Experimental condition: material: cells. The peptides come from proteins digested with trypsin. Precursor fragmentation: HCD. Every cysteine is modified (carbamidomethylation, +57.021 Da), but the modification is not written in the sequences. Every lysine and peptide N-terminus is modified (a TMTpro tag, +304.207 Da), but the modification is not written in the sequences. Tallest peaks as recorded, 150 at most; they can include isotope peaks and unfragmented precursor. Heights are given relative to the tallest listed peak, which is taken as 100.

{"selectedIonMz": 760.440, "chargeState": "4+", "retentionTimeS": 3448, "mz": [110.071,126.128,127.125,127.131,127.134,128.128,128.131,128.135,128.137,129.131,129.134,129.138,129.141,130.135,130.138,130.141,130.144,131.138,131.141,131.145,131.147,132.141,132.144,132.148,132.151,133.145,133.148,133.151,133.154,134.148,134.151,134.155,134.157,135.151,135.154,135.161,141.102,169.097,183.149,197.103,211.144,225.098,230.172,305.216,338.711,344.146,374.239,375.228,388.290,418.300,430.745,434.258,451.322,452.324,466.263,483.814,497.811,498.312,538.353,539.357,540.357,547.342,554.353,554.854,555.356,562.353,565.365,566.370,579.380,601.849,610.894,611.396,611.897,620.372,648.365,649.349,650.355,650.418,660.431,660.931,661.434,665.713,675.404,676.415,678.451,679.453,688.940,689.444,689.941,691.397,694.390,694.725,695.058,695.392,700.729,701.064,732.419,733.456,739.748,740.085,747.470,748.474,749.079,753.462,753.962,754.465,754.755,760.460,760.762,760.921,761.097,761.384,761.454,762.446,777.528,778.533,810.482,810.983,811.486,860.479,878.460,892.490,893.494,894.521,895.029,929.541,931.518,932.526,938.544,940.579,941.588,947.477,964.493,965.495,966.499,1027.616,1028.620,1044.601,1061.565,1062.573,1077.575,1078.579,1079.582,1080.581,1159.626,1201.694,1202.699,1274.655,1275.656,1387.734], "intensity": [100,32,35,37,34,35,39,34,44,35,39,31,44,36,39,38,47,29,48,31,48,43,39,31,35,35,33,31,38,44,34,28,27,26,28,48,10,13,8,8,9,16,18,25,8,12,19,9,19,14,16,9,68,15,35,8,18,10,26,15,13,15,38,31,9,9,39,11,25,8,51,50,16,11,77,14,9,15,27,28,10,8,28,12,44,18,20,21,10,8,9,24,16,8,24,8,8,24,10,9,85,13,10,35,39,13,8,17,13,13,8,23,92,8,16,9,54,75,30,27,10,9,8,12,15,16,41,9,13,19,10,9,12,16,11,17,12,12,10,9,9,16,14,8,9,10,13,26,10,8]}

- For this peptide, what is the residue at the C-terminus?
  K, that is, lysine.

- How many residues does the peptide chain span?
  The peptide is 22 residues long.

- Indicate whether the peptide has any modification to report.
  None to report.

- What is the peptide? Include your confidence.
  RPHLSVILVGENPASHSYVLNK (prob. 99%)

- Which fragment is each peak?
  y1 (451.322), y2 (565.365), y3 (678.451), y5 (940.579), y6 (1027.616), b6++ (497.811), b7++ (554.353), b8++ (610.894), b9++ (660.431), b10++ (688.940), b11++ (753.462), b12++ (810.482), b14++ (894.521), b18+++ (754.755), b15-NH3++ (929.541), H immonium (110.071), tag ion (305.216), reporter ion (126.128), reporter ion (127.125), reporter ion (127.131), reporter ion (127.134), reporter ion (128.128), reporter ion (128.131), reporter ion (128.135), reporter ion (128.137), reporter ion (129.131), reporter ion (129.134), reporter ion (129.138), reporter ion (129.141), reporter ion (130.135), reporter ion (130.138), reporter ion (130.141), reporter ion (130.144), reporter ion (131.138), reporter ion (131.141), reporter ion (131.145), reporter ion (131.147), reporter ion (132.141), reporter ion (132.144), reporter ion (132.148), reporter ion (132.151), reporter ion (133.145), reporter ion (133.148), reporter ion (133.151), reporter ion (133.154), reporter ion (134.148), reporter ion (134.151), reporter ion (134.155), reporter ion (134.157), reporter ion (135.151), reporter ion (135.154), reporter ion (135.161), y1 isotope (452.324), b6++ isotope (498.312), b7++ isotope (554.854), b7++ 2nd isotope (555.356), y2 isotope (566.370), b8++ isotope (611.396), b8++ 2nd isotope (611.897), b9++ isotope (660.931), b9++ 2nd isotope (661.434), y3 isotope (679.453), b10++ isotope (689.444), b10++ 2nd isotope (689.941), b11++ isotope (753.962), b11++ 2nd isotope (754.465), b12++ isotope (810.983), b12++ 2nd isotope (811.486), b14++ isotope (895.029), y5 isotope (941.588), y6 isotope (1028.620)
Likely co-fragmented peptide: LEQGQAIDDLM(+15.99)PAQK, charge 3, m/z 761.09; its peaks: b2 (547.342), y2 (579.380), y3 (650.418), b3 (675.404), b4 (732.419), y4 (747.470), b5 (860.479), b6 (931.518), b7 (1044.601), b8 (1159.626), b9 (1274.655), b10 (1387.734)